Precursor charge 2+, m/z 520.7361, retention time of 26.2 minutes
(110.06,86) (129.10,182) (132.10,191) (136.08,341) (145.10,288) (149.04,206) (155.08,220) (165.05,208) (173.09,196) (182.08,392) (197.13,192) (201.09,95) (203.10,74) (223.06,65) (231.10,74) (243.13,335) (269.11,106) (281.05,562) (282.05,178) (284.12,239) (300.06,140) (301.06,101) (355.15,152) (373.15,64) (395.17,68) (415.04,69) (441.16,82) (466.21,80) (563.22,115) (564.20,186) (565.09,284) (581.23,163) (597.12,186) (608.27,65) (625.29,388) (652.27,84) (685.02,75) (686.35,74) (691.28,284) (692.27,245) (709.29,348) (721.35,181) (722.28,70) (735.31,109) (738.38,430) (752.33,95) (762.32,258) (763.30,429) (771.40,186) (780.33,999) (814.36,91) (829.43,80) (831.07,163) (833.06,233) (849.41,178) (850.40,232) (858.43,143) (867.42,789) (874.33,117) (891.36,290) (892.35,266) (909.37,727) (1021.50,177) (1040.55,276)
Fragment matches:
mz,ion
132.10,y1
243.13,y2-H2O
355.15,b6(2+)
395.17,b3
466.21,b4
563.22,b5-H2O
564.20,b5-NH3
581.23,b5
691.28,b6-H2O
692.27,b6-NH3
709.29,b6
752.33,a7
762.32,b7-H2O
763.30,b7-NH3
780.33,b7
891.36,b8-H2O
892.35,b8-NH3
909.37,b8
Candidates:
1) QEHADQAEI: 0.99
Modified residues: none | Elemental formula: C42H65N13O18 | Intensity explained: 37% | Measured neutral mass: 1039.458 Da
Probable co-eluting peptide: ATELKNNSY, charge 2, m/z 520.26; its peaks: b2 173.09, y1 182.08, y2 269.11, y5 625.29, y6 738.38, b7 771.40, b8 858.43, y7 867.42

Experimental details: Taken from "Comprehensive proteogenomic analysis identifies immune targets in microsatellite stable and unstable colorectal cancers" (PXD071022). Organism: Homo sapiens. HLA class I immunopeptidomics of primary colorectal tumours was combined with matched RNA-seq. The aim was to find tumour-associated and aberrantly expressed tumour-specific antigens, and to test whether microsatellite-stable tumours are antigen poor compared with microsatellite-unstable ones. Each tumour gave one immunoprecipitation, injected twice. Conditions of this sample: material: primary tumor tissue (large intestine); clinical group: mucinous adenocarcinoma; extract: HLA class I peptides (W6/32 immunoprecipitation). The spectra come from peptides that were not subjected to protease digestion. Run on Orbitrap Ascend.